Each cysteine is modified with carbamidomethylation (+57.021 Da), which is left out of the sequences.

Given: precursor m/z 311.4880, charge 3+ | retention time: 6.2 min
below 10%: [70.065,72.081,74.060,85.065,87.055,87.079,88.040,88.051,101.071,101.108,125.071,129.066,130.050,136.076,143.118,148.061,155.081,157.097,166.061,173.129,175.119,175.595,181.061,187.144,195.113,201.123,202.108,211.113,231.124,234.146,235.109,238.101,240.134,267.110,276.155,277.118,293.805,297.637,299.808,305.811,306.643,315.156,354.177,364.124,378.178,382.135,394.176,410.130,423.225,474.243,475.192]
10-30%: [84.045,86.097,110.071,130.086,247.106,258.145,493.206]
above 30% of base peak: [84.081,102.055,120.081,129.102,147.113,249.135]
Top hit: KHEDFEK (prob. 0.80); alternatively none of these (prob. 0.20)
Precursor neutral mass: 931.442 Da
Interpreted peaks:
147.11: y1
74.06: y1++
276.16: y2
423.23: y3
129.10: y1-H2O
130.09: y1-NH3
258.15: y2-H2O
249.14: b2-NH3
125.07: b2-NH3++
378.18: b3-NH3
493.21: b4-NH3
247.11: b4-NH3++
101.11: a1
305.81: p-NH3+++
267.11: int. HE
277.12: int. FE
364.12: int. HED-H2O
382.14: int. HED
84.05: Imm-E-H2O
84.08: Imm-K-NH3
88.04: Imm-D
102.06: Imm-E
110.07: Imm-H
120.08: Imm-F

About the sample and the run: Origin (species): Mus musculus. Experimental condition: material: brain tryptic digest; dose: 500 ng peptide injected. The digest was prepared with trypsin. Fragment spectra were generated by HCD and measured on Q Exactive.